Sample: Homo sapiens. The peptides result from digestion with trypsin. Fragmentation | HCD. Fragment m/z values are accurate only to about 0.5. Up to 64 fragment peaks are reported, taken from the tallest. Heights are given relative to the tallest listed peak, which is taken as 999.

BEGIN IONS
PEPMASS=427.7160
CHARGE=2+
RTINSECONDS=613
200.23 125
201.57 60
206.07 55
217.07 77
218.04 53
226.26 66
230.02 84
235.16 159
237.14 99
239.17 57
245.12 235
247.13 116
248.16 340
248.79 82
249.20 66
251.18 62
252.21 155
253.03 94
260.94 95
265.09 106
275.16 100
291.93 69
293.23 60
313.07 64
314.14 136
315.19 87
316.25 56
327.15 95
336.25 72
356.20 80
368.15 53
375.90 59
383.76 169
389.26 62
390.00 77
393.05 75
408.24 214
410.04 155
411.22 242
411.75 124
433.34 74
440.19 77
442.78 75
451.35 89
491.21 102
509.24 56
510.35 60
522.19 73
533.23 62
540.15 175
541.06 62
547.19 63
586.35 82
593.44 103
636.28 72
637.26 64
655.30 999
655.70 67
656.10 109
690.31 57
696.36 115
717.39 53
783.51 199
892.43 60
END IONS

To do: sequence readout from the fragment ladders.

The uncharged mass of the precursor at m/z 427.7160 (2+) is 853.417 Da.

Take water plus a proton (19.018) as the start and read the y series from the C-terminus:
y2 248.16: +229.14 = a gap that may be D + N, or K/Q + T (this step gives no order)
y3 411.22: +163.06 = Y
y4 540.15: +128.93 = E
y5 655.30: +115.15 = D
y6 783.51: +128.21 = K/Q
From the last y ion up to MH+: 70.91 = A

For the b series, read from the N-terminus and start from a proton (1.007):
b2 200.23: +199.22 = a gap that may be A + K/Q (this step gives no order)
b3 315.19: +114.96 = D

What the steps support is A(K/Q)DEY{229.14}; they leave the rest open.

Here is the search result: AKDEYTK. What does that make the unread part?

229.14 = TK (calculated 229.143)
The whole peptide comes to 853.418 Da, against 853.417 measured.

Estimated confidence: 99%
Marked peaks: 248.16 (y2); 411.22 (y3); 540.15 (y4); 655.30 (y5); 783.51 (y6); 200.23 (b2); 315.19 (b3); 522.19 (y4-H2O); 690.31 (b6-H2O); 541.06 (y4 13C)